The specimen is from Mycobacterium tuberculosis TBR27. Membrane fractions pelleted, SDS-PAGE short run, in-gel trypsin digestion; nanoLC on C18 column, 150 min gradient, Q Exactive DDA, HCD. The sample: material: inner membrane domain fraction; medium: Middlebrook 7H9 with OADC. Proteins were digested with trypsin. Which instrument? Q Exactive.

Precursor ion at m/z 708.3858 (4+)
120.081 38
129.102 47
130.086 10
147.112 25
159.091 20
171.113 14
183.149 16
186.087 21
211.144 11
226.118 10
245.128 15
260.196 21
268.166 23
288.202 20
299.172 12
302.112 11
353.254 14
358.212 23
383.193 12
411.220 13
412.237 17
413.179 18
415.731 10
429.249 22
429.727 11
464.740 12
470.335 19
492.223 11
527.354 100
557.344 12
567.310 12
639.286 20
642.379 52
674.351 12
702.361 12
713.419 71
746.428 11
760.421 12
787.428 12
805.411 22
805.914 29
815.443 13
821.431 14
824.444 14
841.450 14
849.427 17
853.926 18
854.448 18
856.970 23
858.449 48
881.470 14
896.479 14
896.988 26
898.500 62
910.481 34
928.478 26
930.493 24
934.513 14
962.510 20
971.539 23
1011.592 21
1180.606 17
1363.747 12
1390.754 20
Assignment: WDKPFLAIFGYRDPILGQADGPLIK 99%
Mods: none
Formula: C136H204N32O34
Intensity explained: 71%
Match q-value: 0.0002
Protein: Haloalkane dehalogenase 1 (dhmA1, P9WMS3)
Location: 238-262
Precursor neutral mass: 2829.514 Da
Residues the ladder does not order: W1-D2, K3-L6, G10-D13, G17-Q18, P22-L23
Identified fragments: 120.081: immonium F, 129.102: y1-H2O, 130.086: y1-NH3, 147.112: y1, 159.091: immonium W, 171.113: int LG, 183.149: int PI-CO, 186.087: int GQ, 211.144: int PI, 245.128: int PF, 260.196: y2, 268.166: int GPL, 299.172: int LGQ, 302.112: b2, 358.212: int PFL, 383.193: int DGPL, 412.237: y8-H2O++, 413.179: b3-NH3, 429.249: int PFLA, 429.727: b7++, 470.335: y4, 492.223: int GYRD, 527.354: y5, 642.379: y6, 713.419: y7, 787.428: b6, 805.411: b13++, 805.914: b13++ iso1, 824.444: y8-NH3, 853.926: b14++, 856.970: y16++, 858.449: b7, 881.470: y9-NH3, 898.500: y9, 910.481: b15++, 930.493: y17++, 971.539: b8, 1011.592: y10